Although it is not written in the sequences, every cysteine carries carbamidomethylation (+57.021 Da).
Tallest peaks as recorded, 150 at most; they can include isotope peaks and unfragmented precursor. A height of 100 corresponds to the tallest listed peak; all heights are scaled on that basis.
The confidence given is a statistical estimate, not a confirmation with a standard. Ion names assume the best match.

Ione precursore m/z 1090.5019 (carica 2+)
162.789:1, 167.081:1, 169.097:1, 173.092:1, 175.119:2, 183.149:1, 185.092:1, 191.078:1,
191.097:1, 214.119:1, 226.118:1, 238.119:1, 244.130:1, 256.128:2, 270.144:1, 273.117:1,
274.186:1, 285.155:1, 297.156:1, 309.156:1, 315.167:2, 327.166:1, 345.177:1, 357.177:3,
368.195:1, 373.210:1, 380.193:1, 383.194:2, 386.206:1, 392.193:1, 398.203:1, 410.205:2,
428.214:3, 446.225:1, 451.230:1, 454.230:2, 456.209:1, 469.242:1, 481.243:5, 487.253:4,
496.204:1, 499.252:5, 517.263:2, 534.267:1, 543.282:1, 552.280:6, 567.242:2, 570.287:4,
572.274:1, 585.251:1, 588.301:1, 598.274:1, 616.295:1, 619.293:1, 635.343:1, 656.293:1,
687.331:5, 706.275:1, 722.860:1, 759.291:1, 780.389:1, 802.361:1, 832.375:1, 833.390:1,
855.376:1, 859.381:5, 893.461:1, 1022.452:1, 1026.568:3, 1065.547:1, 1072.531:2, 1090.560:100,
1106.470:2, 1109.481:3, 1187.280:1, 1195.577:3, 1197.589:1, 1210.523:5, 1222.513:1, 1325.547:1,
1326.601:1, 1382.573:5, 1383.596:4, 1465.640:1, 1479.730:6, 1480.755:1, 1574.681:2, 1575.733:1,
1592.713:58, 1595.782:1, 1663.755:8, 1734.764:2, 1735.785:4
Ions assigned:
mz,ion
373.210,y3 +PEK
487.253,y5 +GG
616.295,y6 +E
687.331,y7 +A
802.361,y8 +D
859.381,y9 +G
1022.452,y10 +Y
1109.481,y11 +S
1210.523,y12 +T
1325.547,y13 +D
1382.573,y14 +G
1592.713,y16 +PL
1663.755,y17 +A
832.375,y17²⁺
173.092,b2 +AT
446.225,b5 +TTA
517.263,b6 +A
588.301,b7 +A
469.242,y5-H2O
256.128,b3-H2O
357.177,b4-H2O
428.214,b5-H2O
499.252,b6-H2O
570.287,b7-H2O
169.097,internal AP
214.119,internal AAA
226.118,internal TAA-H2O
244.130,internal TAA
315.167,internal TAAA
345.177,internal TTAA
383.194,internal PLGD
Best candidate: ATTTAAAPLGDTSYGDAEGGPEK
Assignment confidence: 99%
Chemical formula: C91H142N24O38; Monoisotopic mass: 2178.9917 Da; Explained intensity: 42%; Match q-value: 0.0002; Protein match: RNA polymerase sigma factor SigA (hrdB1, A0ABY3Z1X8); Neutral mass: 2178.989 Da

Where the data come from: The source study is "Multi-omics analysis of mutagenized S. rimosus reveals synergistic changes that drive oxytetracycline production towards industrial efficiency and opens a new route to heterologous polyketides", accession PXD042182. The sample material stems from Streptomyces rimosus subsp. rimosus. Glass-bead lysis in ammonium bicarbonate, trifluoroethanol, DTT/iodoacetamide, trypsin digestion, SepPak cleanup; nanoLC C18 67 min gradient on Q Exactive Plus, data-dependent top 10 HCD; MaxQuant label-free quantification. Conditions of this sample: material: cells. The peptides come from proteins digested with trypsin. These are deconvoluted peaks, so an ion of higher charge, the precursor included, can appear at its 1+ m/z.